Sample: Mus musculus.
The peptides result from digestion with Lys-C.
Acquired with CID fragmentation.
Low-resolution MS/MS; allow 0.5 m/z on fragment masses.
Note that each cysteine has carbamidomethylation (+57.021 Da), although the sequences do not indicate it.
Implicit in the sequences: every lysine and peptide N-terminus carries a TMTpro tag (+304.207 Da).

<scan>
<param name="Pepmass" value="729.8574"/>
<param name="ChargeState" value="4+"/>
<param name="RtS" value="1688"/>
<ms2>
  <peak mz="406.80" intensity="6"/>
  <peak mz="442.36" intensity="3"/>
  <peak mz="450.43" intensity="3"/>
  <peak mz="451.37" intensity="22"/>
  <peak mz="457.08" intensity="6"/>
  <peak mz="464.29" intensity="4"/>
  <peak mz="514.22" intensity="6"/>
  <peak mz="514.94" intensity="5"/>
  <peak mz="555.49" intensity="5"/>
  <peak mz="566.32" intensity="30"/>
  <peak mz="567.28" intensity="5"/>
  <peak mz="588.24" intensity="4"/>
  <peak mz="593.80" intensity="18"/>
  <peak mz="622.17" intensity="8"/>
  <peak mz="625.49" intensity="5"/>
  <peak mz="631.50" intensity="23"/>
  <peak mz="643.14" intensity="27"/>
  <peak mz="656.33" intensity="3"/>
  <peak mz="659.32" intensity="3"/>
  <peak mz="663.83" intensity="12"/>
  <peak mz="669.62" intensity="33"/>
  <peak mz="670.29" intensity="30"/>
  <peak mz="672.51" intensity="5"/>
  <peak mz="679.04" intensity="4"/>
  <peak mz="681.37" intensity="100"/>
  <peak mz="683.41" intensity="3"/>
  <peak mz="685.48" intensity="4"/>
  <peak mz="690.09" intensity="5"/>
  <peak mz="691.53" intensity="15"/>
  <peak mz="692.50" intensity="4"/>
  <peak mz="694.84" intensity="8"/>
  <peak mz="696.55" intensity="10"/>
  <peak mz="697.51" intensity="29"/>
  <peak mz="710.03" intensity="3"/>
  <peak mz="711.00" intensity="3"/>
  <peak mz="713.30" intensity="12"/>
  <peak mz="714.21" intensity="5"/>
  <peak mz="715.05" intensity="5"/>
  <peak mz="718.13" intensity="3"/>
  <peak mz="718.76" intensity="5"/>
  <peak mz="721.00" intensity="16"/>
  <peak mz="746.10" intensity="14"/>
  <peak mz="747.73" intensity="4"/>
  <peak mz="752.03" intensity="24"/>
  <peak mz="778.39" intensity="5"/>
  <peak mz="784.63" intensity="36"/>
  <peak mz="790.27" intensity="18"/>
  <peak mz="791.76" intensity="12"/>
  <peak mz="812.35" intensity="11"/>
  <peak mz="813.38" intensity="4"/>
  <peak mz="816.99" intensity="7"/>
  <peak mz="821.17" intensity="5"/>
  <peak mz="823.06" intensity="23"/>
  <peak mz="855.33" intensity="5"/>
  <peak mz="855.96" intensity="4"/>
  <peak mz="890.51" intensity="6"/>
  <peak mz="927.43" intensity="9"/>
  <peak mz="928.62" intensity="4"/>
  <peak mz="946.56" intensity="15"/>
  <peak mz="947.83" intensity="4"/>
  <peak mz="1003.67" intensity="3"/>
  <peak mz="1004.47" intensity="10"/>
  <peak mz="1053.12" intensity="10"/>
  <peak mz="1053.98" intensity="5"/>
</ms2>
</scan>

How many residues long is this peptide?
19 residues in total.

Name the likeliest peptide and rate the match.
- HLTQQDTRPAEQS(+79.97)LDMDDK (0.98)

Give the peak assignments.
442.36 b1; 451.37 y1; 566.32 y2; 567.28 y2 M+1; 643.14 b8++; 656.33 b3; 681.37 y3; 691.53 b9++; 746.10 b16+++; 784.63 b17+++ or b4; 791.76 b11++; 812.35 y4; 813.38 y4 M+1; 927.43 y5; 928.62 y5 M+1; 946.56 b14-H3PO4++; 1004.47 b15-H3PO4++; 1053.12 b15++

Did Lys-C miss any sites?
Zero.

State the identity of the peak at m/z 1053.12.
m/z 1053.12 is due to b15++, that is, the first 15 residues (HLTQQDTRPAEQSLD), charge 2+.

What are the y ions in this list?
y1, y2, y3, y4 and y5.